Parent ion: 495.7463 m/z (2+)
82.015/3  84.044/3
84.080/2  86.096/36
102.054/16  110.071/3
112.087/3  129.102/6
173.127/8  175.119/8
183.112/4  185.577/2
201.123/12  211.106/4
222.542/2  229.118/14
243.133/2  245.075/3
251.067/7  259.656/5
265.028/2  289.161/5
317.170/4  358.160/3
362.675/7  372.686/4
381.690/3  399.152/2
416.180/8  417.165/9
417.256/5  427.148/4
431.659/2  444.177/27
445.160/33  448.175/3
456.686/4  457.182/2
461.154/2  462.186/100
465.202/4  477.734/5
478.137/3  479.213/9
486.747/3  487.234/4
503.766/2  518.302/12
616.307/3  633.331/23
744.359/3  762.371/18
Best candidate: DLEEKSNR
How sure: 0.85
Mods: none; Molecular formula: C39H67N13O17; Mass error: +0.3 ppm; Bonds covered: 4 of 7; Source protein: Janus kinase and microtubule-interacting protein 2 (JAKMIP2, Q96AA8); Observed mass: 989.478 Da
Peak labels: Imm-E-H2O = 84.044 | Imm-K-NH3 = 84.080 | Imm-L/I = 86.096 | Imm-E = 102.054 | Imm-R-NH3 = 112.087 | y1 = 175.119 | a2 = 201.123 | b2-H2O = 211.106 | b2 = 229.118 | y2 = 289.161 | y5^2+ = 317.170 | b3 = 358.160 | y6-H2O^2+ = 372.686 | y6^2+ = 381.690 | parent-NH3^2+ = 487.234 | y5-NH3 = 616.307 | y5 = 633.331 | y6-H2O = 744.359 | y6 = 762.371

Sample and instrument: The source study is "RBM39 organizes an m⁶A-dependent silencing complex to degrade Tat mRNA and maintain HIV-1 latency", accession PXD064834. Sampled organism(s): Homo sapiens. Proteins were subjected to digestion with trypsin. Measured on Orbitrap Fusion Lumos (HCD).